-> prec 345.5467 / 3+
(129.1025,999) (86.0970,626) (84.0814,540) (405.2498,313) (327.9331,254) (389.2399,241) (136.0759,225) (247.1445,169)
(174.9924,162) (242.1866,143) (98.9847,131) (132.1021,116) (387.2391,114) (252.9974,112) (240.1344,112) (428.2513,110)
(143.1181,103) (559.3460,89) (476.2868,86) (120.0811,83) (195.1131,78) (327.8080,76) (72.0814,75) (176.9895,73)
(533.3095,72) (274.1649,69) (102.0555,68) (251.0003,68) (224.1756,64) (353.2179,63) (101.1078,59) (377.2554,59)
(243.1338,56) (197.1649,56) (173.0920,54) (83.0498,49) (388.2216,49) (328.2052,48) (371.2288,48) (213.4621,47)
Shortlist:
#1 KLYAGLKEL [0.99]
Formula: C49H83N11O13; Monoisotopic mass: 1033.6172 Da; Error: +1.1 ppm; Bonds covered: 6 of 8; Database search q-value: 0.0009; From protein: Spectrin beta chain, non-erythrocytic 2 (SPTBN2, O15020); Precursor neutral mass: 1033.618 Da
Interpreted peaks: 84.0814 (immonium K-NH3); 86.0970 (immonium L/I); 101.1078 (a1); 102.0555 (immonium E); 132.1021 (y1); 136.0759 (immonium Y); 224.1756 (b2-H2O); 242.1866 (b2); 243.1338 (y2-H2O); 371.2288 (y3-H2O); 377.2554 (a3); 387.2391 (b3-H2O); 388.2216 (b3-NH3); 389.2399 (y3); 405.2498 (b3); 428.2513 (internal GLKE); 476.2868 (b4); 533.3095 (b5); 559.3460 (y5)

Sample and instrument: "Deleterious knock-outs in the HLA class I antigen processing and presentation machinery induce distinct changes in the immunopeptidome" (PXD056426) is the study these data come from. Organism of origin: Homo sapiens. Experimental condition: strain: HAP1; material: cultured cells; extract: HLA class I immunopeptides (W6/32 immunoprecipitation). Which protease was used? None; the peptides were measured undigested. Run on Q Exactive HF, fragmented with HCD.